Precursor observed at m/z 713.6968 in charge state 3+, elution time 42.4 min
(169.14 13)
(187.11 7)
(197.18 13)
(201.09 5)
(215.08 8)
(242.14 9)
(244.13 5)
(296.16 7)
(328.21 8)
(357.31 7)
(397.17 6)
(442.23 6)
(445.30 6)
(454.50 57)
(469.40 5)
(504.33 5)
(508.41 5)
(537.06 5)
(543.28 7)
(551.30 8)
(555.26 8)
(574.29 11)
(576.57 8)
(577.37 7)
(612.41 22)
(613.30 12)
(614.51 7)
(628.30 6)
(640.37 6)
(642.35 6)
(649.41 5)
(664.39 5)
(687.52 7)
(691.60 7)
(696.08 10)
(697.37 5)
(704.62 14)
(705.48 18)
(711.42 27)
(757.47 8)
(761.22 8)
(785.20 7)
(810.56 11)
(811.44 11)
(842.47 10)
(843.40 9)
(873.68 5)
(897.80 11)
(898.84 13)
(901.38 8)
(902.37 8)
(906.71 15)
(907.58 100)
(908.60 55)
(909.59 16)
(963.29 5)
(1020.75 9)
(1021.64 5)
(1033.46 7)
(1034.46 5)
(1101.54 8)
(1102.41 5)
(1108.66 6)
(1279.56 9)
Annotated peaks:
y3: 397.17
y5: 555.26
y6: 612.41
y7: 711.42
y8: 810.56
y9: 907.58
y9^2: 454.50
y16^2: 785.20
y17^2: 842.47
y18^2: 906.71
y19^2: 963.29
b2: 215.08
b3: 328.21
b6: 642.35
b7: 757.47
b9: 901.38
y2-18: 242.14
b2-18: 197.18
b11-18: 1101.54
b11-18^2: 551.30
a2: 187.11
a5: 543.28
y20^2 or y10: 1020.75
y9 M+1: 908.60
b11-18 M+1: 1102.41
Hits: {"VDIQDADGSMSLPVVGGTHLK": "almost certain, 99%"}
Modified residues: none
Formula: C91H151N25O32S
Calculated monoisotopic mass: 2138.0678 Da
Error: +0.4 ppm
Organism: Ruminiclostridium cellulolyticum
Neutral mass: 2138.069 Da
Residues the ladder does not order: V1-D2, G8-S9, M10-L12, G17-T18, H19-K21

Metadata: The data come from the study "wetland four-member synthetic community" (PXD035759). The sample: organism: Ruminiclostridium cellulolyticum + Desulfovibrio vulgaris + Methanospirillum hungatei + Methanosaeta concilii; strain: H10 + Hildenborough + JF-1 + GP6; material: cells (quad-culture cell pellet); medium: modified VM medium with 10 g/L cellulose. Enzymatic digestion was performed using trypsin. The instrument was LTQ Orbitrap Elite, and the fragmentation method was HCD. MS2 resolution: low (0.5 m/z tolerance).